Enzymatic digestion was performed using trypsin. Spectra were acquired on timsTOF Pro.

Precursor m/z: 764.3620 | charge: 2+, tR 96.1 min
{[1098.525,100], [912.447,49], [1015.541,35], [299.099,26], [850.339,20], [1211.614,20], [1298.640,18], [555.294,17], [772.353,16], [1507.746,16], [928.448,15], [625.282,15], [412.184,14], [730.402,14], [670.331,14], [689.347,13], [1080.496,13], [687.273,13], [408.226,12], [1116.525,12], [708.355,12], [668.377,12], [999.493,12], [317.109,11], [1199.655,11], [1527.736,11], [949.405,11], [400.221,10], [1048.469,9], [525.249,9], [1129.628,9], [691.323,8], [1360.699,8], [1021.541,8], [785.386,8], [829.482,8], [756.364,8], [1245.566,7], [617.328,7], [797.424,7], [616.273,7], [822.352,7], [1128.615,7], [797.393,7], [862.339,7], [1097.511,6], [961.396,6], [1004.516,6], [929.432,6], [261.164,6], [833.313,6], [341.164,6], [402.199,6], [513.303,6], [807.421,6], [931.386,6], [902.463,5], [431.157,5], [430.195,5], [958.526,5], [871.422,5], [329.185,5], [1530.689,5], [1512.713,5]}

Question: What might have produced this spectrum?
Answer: NDSIWDELFFNK
Posterior probability: 99%
Alternative assignments: nothing close

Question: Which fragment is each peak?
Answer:
299.099	b3-H2O
317.109	b3
402.199	a4
408.226	y3
412.184	b4-H2O
430.195	b4
431.157	WDE internal
555.294	y4
616.273	b5
668.377	y5
797.424	y6
912.447	y7
1098.525	y8
1211.614	y9
1298.640	y10

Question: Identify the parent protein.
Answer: Long-chain-fatty-acid--CoA ligase 6 (ACSL6, Q9UKU0), residues 408 to 419.

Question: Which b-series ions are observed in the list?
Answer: b3, b4 and b5.

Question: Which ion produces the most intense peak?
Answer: That peak, m/z 1098.525, is y8: the last 8 residues (WDELFFNK), charge 1+.

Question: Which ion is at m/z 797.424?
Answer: At m/z 797.424: y6, corresponding to the last 6 residues (ELFFNK), charge 1+.